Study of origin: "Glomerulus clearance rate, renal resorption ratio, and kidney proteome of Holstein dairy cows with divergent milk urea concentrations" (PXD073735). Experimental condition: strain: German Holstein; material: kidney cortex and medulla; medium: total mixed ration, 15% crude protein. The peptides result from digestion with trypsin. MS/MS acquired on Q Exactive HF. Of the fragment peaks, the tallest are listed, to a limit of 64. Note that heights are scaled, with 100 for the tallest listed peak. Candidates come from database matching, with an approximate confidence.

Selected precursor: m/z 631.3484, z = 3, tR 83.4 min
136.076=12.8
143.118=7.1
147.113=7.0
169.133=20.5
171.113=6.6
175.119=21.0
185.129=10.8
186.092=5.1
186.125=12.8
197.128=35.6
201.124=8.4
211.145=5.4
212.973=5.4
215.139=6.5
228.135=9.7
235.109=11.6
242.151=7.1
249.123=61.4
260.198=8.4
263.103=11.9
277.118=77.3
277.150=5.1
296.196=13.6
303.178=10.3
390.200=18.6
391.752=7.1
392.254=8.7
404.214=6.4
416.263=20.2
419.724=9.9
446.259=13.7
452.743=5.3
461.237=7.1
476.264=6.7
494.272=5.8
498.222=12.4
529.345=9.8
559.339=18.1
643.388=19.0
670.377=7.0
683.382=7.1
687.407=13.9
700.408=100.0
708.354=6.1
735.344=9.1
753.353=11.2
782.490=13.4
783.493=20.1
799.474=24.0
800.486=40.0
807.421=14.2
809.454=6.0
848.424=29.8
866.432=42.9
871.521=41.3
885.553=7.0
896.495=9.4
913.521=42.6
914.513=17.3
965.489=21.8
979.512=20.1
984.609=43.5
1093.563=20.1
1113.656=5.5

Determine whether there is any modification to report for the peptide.
Yes: deamidation on N6.

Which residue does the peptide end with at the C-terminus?
Residue: arginine (R).

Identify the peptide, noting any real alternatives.
GLVSHN[Deamidated]GSLINVGNLLQR
Match confidence: strong
Could also be: n/a

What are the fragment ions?
700.408 = y6, 866.432 = b9, 913.521 = y8, 848.424 = b9-H2O, 799.474 = y7, 175.119 = y1, 416.263 = y3, 979.512 = b10, 1093.563 = b11, 643.388 = y5, 753.353 = b8, 303.178 = y2, 529.345 = y4, 896.495 = y8-NH3, 735.344 = b8-H2O, 143.118 = a2, 683.382 = y6-NH3, 476.264 = b5-H2O, 171.113 = b2, 494.272 = b5

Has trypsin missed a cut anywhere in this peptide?
It has none.

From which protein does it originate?
Cell cycle and apoptosis regulator 2 (CCAR2, A0AAA9T525), residues 824 to 841 (other genes whose proteins hold it: 1).